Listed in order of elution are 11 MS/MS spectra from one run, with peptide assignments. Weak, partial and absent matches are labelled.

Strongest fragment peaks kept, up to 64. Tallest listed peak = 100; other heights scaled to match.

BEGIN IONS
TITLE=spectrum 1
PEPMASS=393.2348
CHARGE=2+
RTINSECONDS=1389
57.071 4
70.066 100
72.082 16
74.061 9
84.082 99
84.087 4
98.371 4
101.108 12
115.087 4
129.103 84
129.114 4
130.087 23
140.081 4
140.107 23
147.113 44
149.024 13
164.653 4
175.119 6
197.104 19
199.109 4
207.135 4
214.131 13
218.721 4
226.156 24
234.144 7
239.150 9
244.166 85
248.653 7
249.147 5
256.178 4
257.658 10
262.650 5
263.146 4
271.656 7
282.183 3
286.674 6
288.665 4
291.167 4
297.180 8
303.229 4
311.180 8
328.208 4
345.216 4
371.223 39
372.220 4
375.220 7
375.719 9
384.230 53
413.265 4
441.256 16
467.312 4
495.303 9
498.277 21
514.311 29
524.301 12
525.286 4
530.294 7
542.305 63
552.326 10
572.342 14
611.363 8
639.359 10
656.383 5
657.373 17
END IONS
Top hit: GRPK[Propionyl]GSK (85%)
Intensity explained: 51%; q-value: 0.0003
Ions assigned:
ion	m/z
y1	147.113
y2	234.144
y3	291.167
y5	572.342
y5++	286.674
b2	214.131
b3	311.180
b4	495.303
b5	552.326
b6	639.359
y1-H2O	129.103
y1-NH3	130.087
b2-NH3	197.104
b4-H2O++	239.150
a4	467.312
a6	611.363
prec-H2O++	384.230
immonium P	70.066
immonium K-NH3	84.082
immonium K	101.108
immonium R	129.114

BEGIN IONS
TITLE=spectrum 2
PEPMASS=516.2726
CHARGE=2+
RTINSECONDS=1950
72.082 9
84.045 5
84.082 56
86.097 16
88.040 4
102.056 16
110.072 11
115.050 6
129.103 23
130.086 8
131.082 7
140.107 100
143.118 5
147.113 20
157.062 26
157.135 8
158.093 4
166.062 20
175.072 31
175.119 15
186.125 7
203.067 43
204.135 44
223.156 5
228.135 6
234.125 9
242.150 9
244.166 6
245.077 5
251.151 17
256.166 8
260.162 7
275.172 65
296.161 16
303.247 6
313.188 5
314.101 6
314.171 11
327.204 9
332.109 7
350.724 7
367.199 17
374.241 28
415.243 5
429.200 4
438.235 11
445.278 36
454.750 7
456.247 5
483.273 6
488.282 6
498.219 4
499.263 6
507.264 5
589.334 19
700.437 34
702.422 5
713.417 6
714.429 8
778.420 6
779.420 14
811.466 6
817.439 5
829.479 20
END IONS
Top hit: SDEK[Propionyl]AAVAGK (90%)
Intensity explained: 55%; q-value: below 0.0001
Ions assigned:
ion	m/z
y1	147.113
y2	204.135
y3	275.172
y4	374.241
y5	445.278
y7	700.437
y7++	350.724
y8	829.479
y8++	415.243
b2	203.067
b3	332.109
y1-H2O	129.103
y1-NH3	130.086
y2-H2O	186.125
y8-H2O	811.466
b3-H2O	314.101
b4-H2O	498.219
a2	175.072
prec-H2O++	507.264
int VAG	228.135
int AAV	242.150
int AAVA	313.188
int K[Propionyl]AA	327.204
int DEK[Propionyl]	429.200
int EK[Propionyl]AA	456.247
immonium V	72.082
immonium E-H2O	84.045
immonium K-NH3	84.082
immonium D	88.040
immonium E	102.056

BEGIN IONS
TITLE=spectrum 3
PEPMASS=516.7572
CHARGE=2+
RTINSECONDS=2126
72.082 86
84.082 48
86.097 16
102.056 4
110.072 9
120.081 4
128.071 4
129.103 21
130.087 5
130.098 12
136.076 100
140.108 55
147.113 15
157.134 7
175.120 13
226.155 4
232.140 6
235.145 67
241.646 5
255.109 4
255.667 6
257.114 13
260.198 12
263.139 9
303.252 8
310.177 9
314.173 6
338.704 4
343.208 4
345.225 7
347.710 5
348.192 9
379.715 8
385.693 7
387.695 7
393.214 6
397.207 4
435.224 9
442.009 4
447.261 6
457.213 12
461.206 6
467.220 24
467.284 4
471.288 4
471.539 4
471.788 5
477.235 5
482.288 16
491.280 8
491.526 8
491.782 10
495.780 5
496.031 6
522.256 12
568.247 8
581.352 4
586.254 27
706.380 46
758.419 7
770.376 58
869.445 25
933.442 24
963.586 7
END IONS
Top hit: VYK[Propionyl]EM[Oxidation]YK (90%)
Intensity explained: 68%; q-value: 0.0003
Ions assigned:
ion	m/z
y1	147.113
y2	310.177
y3	457.213
y4	586.254
y5	770.376
y5++	385.693
y6	933.442
y6++	467.220
b2	263.139
b3	447.261
y1-H2O	129.103
y1-NH3	130.087
y3-CH4SO	393.214
y4-CH4SO	522.256
y4-H2O	568.247
y5-CH4SO	706.380
y6-CH4SO	869.445
y6-CH4SO++	435.224
a2	235.145
int K[Propionyl]E	314.173
int YK[Propionyl]	348.192
int K[Propionyl]EM[Oxidation]	461.206
int YK[Propionyl]E	477.235
immonium V	72.082
immonium K-NH3	84.082
immonium E	102.056
immonium Y	136.076

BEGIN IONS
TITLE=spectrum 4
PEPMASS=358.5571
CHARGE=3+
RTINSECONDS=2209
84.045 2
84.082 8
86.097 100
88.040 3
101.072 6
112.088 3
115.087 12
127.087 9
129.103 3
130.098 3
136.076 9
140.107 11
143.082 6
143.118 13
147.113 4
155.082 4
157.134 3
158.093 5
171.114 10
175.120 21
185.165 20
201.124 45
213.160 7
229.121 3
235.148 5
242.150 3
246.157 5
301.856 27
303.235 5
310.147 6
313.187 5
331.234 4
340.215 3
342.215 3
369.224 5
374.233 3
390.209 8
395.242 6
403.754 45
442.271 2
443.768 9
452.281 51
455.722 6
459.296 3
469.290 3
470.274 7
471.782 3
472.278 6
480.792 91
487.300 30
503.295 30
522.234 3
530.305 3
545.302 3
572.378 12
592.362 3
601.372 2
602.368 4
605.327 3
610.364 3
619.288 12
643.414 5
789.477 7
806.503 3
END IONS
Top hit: LGPPK[Propionyl]RPPR (90%)
Intensity explained: 56%; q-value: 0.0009
Ions assigned:
ion	m/z
y1	175.120
y3	369.224
y6	806.503
y6++	403.754
y7++	452.281
y7+++	301.856
y8++	480.792
b2	171.114
y1-NH3	158.093
y6-NH3	789.477
y6-NH3++	395.242
y7-NH3++	443.768
y8-NH3++	472.278
a2	143.118
int GP-CO	127.087
int GP	155.082
immonium L/I	86.097
immonium R-NH3	112.088

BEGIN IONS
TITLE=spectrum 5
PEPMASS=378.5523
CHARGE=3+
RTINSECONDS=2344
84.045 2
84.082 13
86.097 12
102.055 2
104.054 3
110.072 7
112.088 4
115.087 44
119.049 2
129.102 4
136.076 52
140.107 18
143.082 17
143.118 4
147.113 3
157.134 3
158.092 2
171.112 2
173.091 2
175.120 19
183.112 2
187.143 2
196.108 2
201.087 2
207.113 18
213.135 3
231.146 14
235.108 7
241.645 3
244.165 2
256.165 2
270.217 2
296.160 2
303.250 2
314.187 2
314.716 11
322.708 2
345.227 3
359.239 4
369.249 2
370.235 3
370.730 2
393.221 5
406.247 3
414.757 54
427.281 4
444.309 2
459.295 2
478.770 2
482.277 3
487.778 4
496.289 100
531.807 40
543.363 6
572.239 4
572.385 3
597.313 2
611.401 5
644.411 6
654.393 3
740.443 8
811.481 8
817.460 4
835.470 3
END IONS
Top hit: AAYAEK[Propionyl]LRR (90%)
Intensity explained: 74%; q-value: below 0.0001
Ions assigned:
ion	m/z
y1	175.120
y3	444.309
y4++	314.716
y6++	414.757
y7++	496.289
y8++	531.807
b2	143.082
y1-NH3	158.092
y3-NH3	427.281
y4-NH3	611.401
y5-NH3	740.443
y5-H2O++	370.235
y6-NH3	811.481
y6-NH3++	406.247
y7-NH3++	487.778
a2	115.087
int AE-CO	173.091
int AE	201.087
int AY-CO	207.113
int AY	235.108
immonium E-H2O	84.045
immonium L/I	86.097
immonium E	102.055
immonium R-NH3	112.088
immonium Y	136.076

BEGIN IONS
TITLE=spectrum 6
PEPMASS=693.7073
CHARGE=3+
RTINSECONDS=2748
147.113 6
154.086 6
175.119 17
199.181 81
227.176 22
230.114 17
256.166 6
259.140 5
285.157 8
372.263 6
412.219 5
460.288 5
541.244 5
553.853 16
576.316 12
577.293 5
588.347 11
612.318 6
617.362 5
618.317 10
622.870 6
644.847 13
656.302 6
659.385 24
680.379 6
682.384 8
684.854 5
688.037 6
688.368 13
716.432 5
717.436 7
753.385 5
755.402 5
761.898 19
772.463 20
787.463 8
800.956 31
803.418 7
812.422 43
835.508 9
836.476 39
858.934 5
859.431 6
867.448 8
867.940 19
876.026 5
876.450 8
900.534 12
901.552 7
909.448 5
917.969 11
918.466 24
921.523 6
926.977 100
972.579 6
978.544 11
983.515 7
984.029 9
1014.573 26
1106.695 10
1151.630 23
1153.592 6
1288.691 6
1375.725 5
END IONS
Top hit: LITQTFSHHNQLAQK[Propionyl]TR (90%)
Intensity explained: 67%; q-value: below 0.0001
Ions assigned:
ion	m/z
y1	175.119
y3	460.288
y4	588.347
y5	659.385
y6	772.463
y7	900.534
y8	1014.573
y9	1151.630
y9++	576.316
y10	1288.691
y10++	644.847
y11	1375.725
y11++	688.368
y12++	761.898
y13++	812.422
y14++	876.450
y15++	926.977
y15+++	618.317
y16++	983.515
b2	227.176
y2-NH3	259.140
y12-NH3++	753.385
y13-H2O++	803.418
y14-H2O++	867.448
y14-NH3++	867.940
y15-H2O++	917.969
y15-NH3++	918.466
a2	199.181
prec-NH3+++	688.037
int TQ	230.114

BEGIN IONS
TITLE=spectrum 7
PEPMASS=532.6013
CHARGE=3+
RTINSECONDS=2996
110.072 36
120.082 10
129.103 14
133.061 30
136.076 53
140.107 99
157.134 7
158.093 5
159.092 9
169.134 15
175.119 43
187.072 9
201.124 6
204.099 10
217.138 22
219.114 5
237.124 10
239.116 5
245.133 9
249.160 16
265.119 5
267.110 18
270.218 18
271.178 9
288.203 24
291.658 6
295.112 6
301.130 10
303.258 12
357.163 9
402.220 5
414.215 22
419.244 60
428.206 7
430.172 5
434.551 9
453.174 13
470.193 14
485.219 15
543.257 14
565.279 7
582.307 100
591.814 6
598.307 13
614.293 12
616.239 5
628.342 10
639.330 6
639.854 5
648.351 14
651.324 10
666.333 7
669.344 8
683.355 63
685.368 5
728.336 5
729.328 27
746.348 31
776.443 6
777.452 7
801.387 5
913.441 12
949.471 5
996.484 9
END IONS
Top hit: LYHEADK[Propionyl]TYMLR (90%)
Intensity explained: 61%; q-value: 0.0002
Ions assigned:
ion	m/z
y1	175.119
y2	288.203
y3	419.244
y4	582.307
y4++	291.658
y5	683.355
b3	414.215
b4	543.257
b5	614.293
b6	729.328
b7	913.441
y1-NH3	158.093
y2-NH3	271.178
y3-NH3	402.220
y4-NH3	565.279
y5-NH3	666.333
y10-H2O++	651.324
b8-H2O	996.484
a2	249.160
int AD	187.072
int ML-CO	217.138
int TY-CO	237.124
int HE-CO	239.116
int ML	245.133
int TY	265.119
int HE	267.110
int YM	295.112
int YH	301.130
int YHE	430.172
int HEAD	453.174
immonium H	110.072
immonium Y	136.076

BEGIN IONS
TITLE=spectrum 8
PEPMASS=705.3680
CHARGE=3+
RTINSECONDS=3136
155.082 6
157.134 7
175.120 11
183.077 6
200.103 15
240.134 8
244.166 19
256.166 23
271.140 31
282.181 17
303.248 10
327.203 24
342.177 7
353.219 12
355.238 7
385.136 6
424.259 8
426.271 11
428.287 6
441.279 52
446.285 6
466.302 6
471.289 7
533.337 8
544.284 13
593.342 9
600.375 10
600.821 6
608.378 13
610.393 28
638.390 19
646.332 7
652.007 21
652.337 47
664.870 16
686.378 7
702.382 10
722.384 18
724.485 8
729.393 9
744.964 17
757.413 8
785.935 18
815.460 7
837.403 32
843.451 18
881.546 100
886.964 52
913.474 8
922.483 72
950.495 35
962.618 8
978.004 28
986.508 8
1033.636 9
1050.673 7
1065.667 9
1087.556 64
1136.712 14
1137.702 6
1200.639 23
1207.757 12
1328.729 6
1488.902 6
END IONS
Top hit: AAQASDLEKIHLDEK[Propionyl]SFR (85%)
Intensity explained: 42%; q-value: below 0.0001
Ions assigned:
ion	m/z
y1	175.120
y4	593.342
y5	722.384
y7	950.495
y8	1087.556
y8++	544.284
y9	1200.639
y9++	600.821
y10	1328.729
y10++	664.870
y11++	729.393
y12++	785.935
y13++	843.451
y14++	886.964
y15++	922.483
y16++	986.508
b3	271.140
b4	342.177
y15-H2O++	913.474
y16-NH3++	978.004
int AQ	200.103

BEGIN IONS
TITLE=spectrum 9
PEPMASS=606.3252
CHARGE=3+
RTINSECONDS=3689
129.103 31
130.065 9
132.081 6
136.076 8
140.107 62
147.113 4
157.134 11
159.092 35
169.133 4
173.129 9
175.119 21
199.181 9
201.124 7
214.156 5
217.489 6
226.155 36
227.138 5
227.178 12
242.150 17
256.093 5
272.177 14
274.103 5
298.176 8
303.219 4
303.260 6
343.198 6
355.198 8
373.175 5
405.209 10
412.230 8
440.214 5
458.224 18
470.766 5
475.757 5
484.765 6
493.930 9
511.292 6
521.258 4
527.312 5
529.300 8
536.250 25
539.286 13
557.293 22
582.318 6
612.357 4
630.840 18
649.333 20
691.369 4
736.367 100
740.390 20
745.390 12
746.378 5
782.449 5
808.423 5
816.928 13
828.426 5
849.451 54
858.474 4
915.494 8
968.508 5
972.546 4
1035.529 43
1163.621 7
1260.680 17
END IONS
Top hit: [Propionyl]-KGTDVPKWISIMTER (50%); else K[Propionyl]GTDVPKWISIMTER (35%)
Positional isomers that this scan does not fully resolve.
Ions assigned under the best match:
ion	m/z
y1	175.119
y3	405.209
y4	536.250
y5	649.333
y6	736.367
y7	849.451
y8	1035.529
y9	1163.621
y9++	582.318
y10	1260.680
y10++	630.840
y14++	816.928
b2	242.150
b3	343.198
b4	458.224
b5	557.293
b7	782.449
b8++	484.765
b4-H2O	440.214
b5-H2O	539.286
b8-H2O++	475.757
a1	157.134
a2	214.156
a5	529.300
int IS-CO	173.129
int IS	201.124
int PK	226.155
int GTD-H2O	256.093
int GTD	274.103
int GTDV	373.175
immonium W	159.092

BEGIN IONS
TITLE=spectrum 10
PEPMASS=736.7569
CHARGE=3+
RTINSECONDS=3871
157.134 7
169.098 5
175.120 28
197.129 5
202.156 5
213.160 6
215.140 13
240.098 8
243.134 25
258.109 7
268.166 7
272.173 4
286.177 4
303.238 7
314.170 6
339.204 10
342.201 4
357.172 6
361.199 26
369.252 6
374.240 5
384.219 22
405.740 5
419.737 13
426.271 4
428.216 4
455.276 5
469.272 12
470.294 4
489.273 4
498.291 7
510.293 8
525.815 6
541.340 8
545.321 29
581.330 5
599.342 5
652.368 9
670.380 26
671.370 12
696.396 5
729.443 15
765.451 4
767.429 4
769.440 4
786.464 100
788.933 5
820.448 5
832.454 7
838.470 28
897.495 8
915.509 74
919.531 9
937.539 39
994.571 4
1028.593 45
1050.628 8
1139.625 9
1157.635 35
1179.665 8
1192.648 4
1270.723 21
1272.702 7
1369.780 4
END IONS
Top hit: unknown

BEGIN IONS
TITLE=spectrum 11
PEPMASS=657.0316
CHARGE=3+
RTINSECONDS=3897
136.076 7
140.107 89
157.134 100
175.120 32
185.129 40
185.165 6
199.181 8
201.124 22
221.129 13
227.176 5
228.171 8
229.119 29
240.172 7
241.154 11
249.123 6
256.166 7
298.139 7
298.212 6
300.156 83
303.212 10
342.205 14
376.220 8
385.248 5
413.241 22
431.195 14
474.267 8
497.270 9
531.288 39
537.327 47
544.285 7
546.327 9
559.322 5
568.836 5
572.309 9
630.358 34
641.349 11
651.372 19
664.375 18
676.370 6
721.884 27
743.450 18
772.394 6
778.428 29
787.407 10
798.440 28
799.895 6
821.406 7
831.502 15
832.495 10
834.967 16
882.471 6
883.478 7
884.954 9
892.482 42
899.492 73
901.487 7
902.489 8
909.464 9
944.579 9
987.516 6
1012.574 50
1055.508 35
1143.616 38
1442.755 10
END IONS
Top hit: ALDLLDK[Propionyl]MLTFNPHKR selected as M+1 (90%)
Intensity explained: 66%; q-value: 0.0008
Ions assigned:
ion	m/z
y1	175.120
y2	303.212
y4	537.327
y5	651.372
y6	798.440
y7	899.492
y8	1012.574
y9	1143.616
y9++	572.309
y10++	664.375
y11	1442.755
y11++	721.884
y12++	778.428
y13++	834.967
y14++	892.482
b2	185.129
b3	300.156
b4	413.241
b6	641.349
y7-NH3	882.471
y14-H2O++	883.478
a2	157.134
a4	385.248
int LL-CO	199.181
int LD-CO	201.124
int TF-CO	221.129
int LL	227.176
int LD	229.119
int TF	249.123
int LDL	342.205
int DK[Propionyl]M	431.195
int LDK[Propionyl]M	544.285

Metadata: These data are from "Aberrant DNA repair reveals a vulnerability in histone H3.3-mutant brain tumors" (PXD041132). The sample under study is from Homo sapiens. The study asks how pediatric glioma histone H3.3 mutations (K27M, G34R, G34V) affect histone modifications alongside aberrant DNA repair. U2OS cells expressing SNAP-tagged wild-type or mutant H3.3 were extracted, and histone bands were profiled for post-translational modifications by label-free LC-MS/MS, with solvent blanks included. Experimental condition: strain: U2OS; material: cells (histone gel bands from total extract). The peptides result from digestion with trypsin. MS instrument: Q Exactive HF | fragmentation: HCD.